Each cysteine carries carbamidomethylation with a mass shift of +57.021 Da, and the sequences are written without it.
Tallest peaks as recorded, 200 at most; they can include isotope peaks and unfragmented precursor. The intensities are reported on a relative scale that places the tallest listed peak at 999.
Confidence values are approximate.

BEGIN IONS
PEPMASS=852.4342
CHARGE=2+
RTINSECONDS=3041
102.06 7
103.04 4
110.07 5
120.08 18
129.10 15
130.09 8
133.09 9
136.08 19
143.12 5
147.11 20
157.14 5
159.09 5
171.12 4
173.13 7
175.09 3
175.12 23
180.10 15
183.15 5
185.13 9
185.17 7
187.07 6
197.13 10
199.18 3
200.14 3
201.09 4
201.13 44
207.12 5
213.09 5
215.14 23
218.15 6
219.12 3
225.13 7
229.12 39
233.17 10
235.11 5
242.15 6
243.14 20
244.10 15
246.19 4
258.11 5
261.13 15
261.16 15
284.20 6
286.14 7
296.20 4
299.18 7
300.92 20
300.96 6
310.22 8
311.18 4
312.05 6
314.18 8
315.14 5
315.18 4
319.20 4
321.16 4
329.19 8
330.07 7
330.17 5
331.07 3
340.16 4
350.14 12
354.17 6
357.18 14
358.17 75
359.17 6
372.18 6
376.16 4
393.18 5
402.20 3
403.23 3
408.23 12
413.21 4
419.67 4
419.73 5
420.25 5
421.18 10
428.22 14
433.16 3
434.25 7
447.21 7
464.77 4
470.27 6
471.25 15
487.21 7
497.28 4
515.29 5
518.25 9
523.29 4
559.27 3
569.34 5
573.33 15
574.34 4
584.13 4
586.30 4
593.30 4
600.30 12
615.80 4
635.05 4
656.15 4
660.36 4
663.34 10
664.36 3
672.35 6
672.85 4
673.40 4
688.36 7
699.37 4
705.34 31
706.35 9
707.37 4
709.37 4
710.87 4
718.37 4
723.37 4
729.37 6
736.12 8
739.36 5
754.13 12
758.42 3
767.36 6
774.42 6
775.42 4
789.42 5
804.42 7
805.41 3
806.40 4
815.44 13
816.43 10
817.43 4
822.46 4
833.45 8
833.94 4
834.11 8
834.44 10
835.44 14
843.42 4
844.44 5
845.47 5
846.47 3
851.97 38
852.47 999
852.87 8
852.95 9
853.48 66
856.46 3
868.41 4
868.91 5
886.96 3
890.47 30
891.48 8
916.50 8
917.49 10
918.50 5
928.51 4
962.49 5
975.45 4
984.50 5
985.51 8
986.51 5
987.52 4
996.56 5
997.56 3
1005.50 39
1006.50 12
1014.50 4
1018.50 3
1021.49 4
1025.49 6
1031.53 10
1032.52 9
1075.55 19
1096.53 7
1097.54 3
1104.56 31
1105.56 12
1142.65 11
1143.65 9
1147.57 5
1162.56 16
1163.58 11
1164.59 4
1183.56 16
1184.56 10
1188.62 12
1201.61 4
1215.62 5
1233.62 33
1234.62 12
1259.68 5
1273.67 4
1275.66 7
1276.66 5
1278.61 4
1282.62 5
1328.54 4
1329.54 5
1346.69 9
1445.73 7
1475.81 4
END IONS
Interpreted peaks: 147.11 [y1]; 218.15 [y2]; 319.20 [y3]; 420.25 [y4]; 663.34 [y6]; 833.45 [y8]; 890.47 [y9]; 1005.50 [y10]; 1104.56 [y11]; 1233.62 [y12]; 1346.69 [y13]; 229.12 [b2]; 358.17 [b3]; 471.25 [b4]; 600.30 [b5]; 699.37 [b6]; 129.10 [y1-H2O]; 130.09 [y1-NH3]; 200.14 [y2-H2O]; 758.42 [y7-H2O]; 815.44 [y8-H2O]; 408.23 [y8-H2O++]; 729.37 [y14-H2O++]; 340.16 [b3-H2O]; 201.13 [a2]; 330.17 [a3]; 843.42 [p-H2O++]; 357.18 [int. INE]; 372.18 [int. EIE]; 102.06 [E immonium]; 359.17 [b3 isotope]; 891.48 [y9 isotope]; 1006.50 [y10 isotope]; 1105.56 [y11 isotope]; 1234.62 [y12 isotope]
Leading candidate: DIEIEVDGGINETTAK 99%
PTMs: none | Chemical formula: C71H118N18O30 | Theoretical neutral mass: 1702.8261 Da | Mass error: +16.3 ppm | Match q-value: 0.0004 | Source protein: Ribulose-phosphate 3-epimerase (rpe, A0A1D2LDR8) | Position in protein: 168-183 | Organism: Brochothrix thermosphacta | Neutral mass: 1702.854 Da | Order taken from the database: D1-I2, G9-I10, N11-E12

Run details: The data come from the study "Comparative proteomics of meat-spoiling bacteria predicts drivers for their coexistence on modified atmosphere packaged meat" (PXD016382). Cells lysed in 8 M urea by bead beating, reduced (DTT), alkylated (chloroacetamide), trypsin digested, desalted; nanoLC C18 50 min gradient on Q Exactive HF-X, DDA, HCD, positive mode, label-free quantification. Sample details: material: bacterial cells; medium: meat simulation medium; time: exponential growth phase. Protease for the digest: trypsin. The peptide ions were fragmented by HCD; the mass spectrometer was Q Exactive HF-X.